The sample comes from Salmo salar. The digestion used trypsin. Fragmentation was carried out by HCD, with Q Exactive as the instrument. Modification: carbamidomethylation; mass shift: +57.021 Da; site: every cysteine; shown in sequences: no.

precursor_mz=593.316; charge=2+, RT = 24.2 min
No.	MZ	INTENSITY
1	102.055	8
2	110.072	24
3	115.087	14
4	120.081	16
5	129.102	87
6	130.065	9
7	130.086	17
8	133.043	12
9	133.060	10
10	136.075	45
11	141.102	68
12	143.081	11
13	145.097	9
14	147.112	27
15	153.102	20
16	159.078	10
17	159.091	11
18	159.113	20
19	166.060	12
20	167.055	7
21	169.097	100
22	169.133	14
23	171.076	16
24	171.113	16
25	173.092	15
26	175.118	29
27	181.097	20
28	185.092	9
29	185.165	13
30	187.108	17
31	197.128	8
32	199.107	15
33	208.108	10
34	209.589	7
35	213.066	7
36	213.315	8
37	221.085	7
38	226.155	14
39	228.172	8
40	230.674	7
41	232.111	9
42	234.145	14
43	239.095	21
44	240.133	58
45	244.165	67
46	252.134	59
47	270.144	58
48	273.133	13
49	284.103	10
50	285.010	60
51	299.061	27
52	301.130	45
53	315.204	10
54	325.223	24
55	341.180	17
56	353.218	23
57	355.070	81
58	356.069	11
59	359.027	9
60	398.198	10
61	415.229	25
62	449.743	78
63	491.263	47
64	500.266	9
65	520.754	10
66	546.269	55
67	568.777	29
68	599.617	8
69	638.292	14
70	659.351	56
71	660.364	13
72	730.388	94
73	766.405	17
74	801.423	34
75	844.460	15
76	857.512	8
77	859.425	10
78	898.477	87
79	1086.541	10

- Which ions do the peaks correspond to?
  y1 +K	147.11
y2 +P	244.17
y4 +GN	415.23
y5 +M	546.27
y6 +I	659.35
y7 +A	730.39
y8 +A	801.42
y9 +P	898.48
y9++	449.74
y10++ +T	500.27
b2 +VS	187.11
y1-H2O	129.10
y1-NH3	130.09
y2-H2O	226.16
y3-NH3	341.18
y4-NH3	398.20
y10-H2O++	491.26
b2-H2O	169.10
b3-H2O	270.14
a2	159.11
int. AA-CO	115.09
int. AA	143.08
int. TP-CO	171.11
int. TP-H2O	181.10
int. TP	199.11
int. PAA	240.13
int. PAAI	353.22

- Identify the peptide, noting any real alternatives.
  1) VSTPAAIMGNPK | very high

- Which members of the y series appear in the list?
  y1, y2, y4, y5, y6, y7, y8, y9 and y10.